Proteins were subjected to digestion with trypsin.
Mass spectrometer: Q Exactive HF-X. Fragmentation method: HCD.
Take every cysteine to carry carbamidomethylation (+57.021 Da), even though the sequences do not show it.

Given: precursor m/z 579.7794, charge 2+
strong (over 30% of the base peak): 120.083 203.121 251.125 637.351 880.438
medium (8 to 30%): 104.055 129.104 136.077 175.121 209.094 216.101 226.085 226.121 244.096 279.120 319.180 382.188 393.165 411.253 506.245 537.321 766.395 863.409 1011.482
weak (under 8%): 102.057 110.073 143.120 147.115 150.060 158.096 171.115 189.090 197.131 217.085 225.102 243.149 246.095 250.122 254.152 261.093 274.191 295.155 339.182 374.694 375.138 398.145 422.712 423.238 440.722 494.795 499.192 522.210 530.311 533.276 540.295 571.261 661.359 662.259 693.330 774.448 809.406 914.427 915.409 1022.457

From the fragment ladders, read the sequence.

Precursor m/z = 579.7794, charge = 2+, neutral mass = 1157.544 Da.

y ladder, read from the C-terminal end, beginning with water plus a proton (19.018):
y1 175.121: +156.103 = R
y2 274.191: +99.070 = V
y3 411.253: +137.062 = H
y4 540.295: +129.042 = E
y5 637.351: +97.056 = P
y6 766.395: +129.044 = E
y7 880.438: +114.043 = N
y8 1011.482: +131.044 = M
Gap from the last y ion to MH+: 147.07 = F

b-ion ladder, read starting at the N-terminus, from a single proton (1.007):
b2 279.120: +278.113 = a mass that would fit F + M
b3 393.165: +114.045 = N
b4 522.210: +129.045 = E

With a calculated mass of 1157.529 Da, FMNEPEHVR is the matched peptide.

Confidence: secure
Labelled peaks:
102.057,Imm-E
104.055,Imm-M
110.073,Imm-H
120.083,Imm-F
158.096,y1-NH3
175.121,y1
216.101,internal NE-CO
226.085,internal NE-H2O
244.096,internal NE
246.095,internal MN
251.125,a2
274.191,y2
279.120,b2
319.180,y5(2+)
374.694,y6-H2O(2+)
375.138,internal MNE
393.165,b3
411.253,y3
440.722,y7(2+)
506.245,y8(2+)
522.210,b4
540.295,y4
637.351,y5
766.395,y6
863.409,y7-NH3
880.438,y7
1011.482,y8